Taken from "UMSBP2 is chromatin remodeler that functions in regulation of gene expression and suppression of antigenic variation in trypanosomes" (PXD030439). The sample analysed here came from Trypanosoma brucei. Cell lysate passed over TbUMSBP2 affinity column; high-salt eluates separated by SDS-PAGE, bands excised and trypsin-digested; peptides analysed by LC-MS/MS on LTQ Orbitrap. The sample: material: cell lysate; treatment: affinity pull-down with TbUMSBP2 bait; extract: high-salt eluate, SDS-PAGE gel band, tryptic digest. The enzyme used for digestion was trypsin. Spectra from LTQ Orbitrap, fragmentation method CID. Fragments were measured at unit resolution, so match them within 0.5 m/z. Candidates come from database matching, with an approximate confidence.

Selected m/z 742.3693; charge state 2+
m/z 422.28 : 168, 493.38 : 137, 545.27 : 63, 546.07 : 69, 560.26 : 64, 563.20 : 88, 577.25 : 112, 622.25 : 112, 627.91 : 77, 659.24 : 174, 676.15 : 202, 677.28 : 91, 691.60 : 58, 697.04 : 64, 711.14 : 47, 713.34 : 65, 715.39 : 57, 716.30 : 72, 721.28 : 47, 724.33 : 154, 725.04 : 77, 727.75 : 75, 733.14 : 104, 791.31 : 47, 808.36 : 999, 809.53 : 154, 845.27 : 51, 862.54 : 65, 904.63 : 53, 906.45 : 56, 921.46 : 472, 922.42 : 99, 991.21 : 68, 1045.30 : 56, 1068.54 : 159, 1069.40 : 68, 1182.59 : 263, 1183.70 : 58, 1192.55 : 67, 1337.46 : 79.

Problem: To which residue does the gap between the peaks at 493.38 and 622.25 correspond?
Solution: Gap: 128.87 | Match: glutamate (E) | Residue mass: 129.04

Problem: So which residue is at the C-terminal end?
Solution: Lysine [K].

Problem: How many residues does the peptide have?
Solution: Residues: 13.

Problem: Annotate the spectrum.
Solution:
422.28 → y3
493.38 → y4
622.25 → y5
808.36 → y7
921.46 → y8
1068.54 → y9
1182.59 → y10
563.20 → b5
676.15 → b6
862.54 → b8
1337.46 → b12
791.31 → y7-NH3
545.27 → b5-H2O
546.07 → b5-NH3
659.24 → b6-NH3
715.39 → b7-H2O
716.30 → b7-NH3
845.27 → b8-NH3
1045.30 → b10-NH3
1192.55 → b11-NH3
677.28 → b6 isotope
809.53 → y7 isotope
922.42 → y8 isotope
1069.40 → y9 isotope
1183.70 → y10 isotope

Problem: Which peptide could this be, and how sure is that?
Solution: MAVNFIGEEAFQK
Match confidence: 0.99
Close rivals: -